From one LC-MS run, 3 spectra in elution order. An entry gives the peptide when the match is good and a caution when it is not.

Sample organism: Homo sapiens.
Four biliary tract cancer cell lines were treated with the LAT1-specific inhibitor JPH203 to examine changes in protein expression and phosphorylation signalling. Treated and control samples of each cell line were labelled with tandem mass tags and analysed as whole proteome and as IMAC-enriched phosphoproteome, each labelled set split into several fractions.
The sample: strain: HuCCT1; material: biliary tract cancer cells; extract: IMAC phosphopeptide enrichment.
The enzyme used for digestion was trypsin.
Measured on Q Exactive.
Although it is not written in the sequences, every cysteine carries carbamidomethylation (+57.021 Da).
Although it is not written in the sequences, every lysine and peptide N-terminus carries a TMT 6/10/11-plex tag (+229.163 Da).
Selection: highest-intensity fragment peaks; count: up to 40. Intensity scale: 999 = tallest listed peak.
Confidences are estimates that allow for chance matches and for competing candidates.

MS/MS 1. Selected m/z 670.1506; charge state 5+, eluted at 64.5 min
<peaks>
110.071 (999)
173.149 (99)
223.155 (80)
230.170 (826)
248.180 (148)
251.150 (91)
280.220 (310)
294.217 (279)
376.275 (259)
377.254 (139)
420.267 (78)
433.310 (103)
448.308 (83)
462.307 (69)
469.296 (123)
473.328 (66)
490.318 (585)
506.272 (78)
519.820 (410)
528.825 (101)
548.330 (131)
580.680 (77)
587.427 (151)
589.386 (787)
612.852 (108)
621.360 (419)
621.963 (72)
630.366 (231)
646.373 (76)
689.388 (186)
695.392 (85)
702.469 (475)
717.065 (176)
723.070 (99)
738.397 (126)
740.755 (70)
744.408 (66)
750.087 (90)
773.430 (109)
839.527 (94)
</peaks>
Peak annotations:
376.275,y1
490.318,y2
589.386,y3
702.469,y4
839.527,y5
420.267,y5^2
587.427,b1
294.217,b1^2
377.254,b3-98^2
462.307,b5-98^2
223.155,int(HL-28)
251.150,int(HL)
110.071,immonium H
230.170,cleaved tag
Proposed sequence: KPS[Phospho]GLNGEASKS[Phospho]QEM[Oxidation]VHLVNK selected as M+1, toss-up; KPS[Phospho]GLNGEAS[Phospho]KSQEM[Oxidation]VHLVNK selected as M+1, toss-up

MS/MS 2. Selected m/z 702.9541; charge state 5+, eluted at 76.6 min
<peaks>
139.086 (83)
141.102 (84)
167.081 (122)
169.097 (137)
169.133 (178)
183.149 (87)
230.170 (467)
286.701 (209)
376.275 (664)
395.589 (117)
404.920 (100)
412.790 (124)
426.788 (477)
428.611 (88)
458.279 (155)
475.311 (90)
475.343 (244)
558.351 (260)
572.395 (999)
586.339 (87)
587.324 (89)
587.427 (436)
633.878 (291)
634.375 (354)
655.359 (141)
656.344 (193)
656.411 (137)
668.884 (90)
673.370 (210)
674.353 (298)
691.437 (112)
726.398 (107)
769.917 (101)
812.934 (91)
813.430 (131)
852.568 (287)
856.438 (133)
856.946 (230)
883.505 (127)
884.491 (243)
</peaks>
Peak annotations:
376.275,y1
475.343,y2
572.395,y3
286.701,y3^2
587.427,b1
852.568,b4
426.788,b4^2
475.311,b5^2
558.351,b7-98^2
656.411,b9-98^2
141.102,int(PA-28)
169.097,int(PA)
230.170,cleaved tag
Proposed sequence: KPPAPPS[Phospho]PVQSQS[Phospho]PSTNWS[Phospho]PAVPVK, toss-up; KPPAPPS[Phospho]PVQSQSPS[Phospho]TNWS[Phospho]PAVPVK, long shot; KPPAPPS[Phospho]PVQSQSPST[Phospho]NWS[Phospho]PAVPVK, long shot; KPPAPPS[Phospho]PVQSQS[Phospho]PS[Phospho]TNWSPAVPVK, long shot

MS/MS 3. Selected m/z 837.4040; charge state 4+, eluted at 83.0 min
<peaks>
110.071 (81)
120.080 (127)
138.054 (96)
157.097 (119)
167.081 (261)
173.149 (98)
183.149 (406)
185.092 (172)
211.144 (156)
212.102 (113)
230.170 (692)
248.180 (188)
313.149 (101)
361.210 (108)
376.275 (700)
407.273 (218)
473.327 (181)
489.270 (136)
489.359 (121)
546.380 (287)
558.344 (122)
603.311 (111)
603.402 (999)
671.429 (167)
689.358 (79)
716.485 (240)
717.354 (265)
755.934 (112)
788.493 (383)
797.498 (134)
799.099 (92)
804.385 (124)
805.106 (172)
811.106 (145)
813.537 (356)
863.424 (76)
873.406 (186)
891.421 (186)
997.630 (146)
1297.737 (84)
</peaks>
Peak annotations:
376.275,y1
489.359,y2
546.380,y3
603.402,y4
716.485,y5
813.537,y6
407.273,y6^2
997.630,y8
361.210,b1
489.270,b2
603.311,b3
717.354,b4
804.385,b5
891.421,b6
873.406,b6-18
689.358,a4
863.424,a6
157.097,int(SP-28)
167.081,int(SP-18)
183.149,int(PL-28)
185.092,int(SP)
211.144,int(PL)
212.102,int(PN)
313.149,int(PNT)
120.080,immonium F
230.170,cleaved tag
Proposed sequence: MQNNSSPSIS[Phospho]PNTSFTSDGSPSPLGGIK selected as M+1, long shot; MQNNSSPSISPNTSFTSDGS[Phospho]PSPLGGIK selected as M+1, long shot; MQNNSSPS[Phospho]ISPNTSFTSDGSPSPLGGIK selected as M+1, long shot; MQNNSSPSIS[Phospho]PN[Deamidated]TSFTSDGSPSPLGGIK, long shot